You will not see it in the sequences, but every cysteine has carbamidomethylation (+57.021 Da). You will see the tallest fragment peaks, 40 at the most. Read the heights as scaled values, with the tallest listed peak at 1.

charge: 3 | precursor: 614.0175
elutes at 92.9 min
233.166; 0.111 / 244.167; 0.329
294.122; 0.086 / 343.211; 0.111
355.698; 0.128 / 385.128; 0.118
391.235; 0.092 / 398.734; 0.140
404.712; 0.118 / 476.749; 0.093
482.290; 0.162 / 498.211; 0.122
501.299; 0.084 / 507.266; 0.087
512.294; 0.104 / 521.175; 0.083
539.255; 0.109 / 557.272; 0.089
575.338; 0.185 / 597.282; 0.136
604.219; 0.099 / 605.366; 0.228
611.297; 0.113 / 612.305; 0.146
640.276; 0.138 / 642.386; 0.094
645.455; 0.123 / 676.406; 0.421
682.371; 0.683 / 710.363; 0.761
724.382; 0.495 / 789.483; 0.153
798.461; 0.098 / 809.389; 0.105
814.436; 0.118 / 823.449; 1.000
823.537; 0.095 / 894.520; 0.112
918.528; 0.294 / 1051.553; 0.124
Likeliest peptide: VLSHCILVELATIFPK, confident
Mass error: -1.2 ppm
Explained intensity: 58%
Cleavages seen: 10 of 15
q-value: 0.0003
Source protein: Hemoglobin, alpha embryonic 5 (LOC116044345, A0A8D0D5R6)
Position in protein: 102-117
Order taken from the database: V1-L2, S3-C5, T12-I13, P15-K16
Fragment annotation: y2 244.167, y3 391.235, y5 605.366, y6 676.406, y7 789.483, y8 918.528, y14²⁺ 814.436, b5 597.282, b6 710.363, b7 823.449, b9 1051.553, a6 682.371, internal-SHC 385.128, internal-LSHC 498.211

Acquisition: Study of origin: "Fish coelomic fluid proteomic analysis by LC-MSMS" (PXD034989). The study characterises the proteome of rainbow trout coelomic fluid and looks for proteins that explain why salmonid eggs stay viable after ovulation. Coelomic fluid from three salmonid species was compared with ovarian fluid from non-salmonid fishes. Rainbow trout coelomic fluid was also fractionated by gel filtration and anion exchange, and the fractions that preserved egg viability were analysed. Protease used: trypsin. Instrument = timsTOF Pro.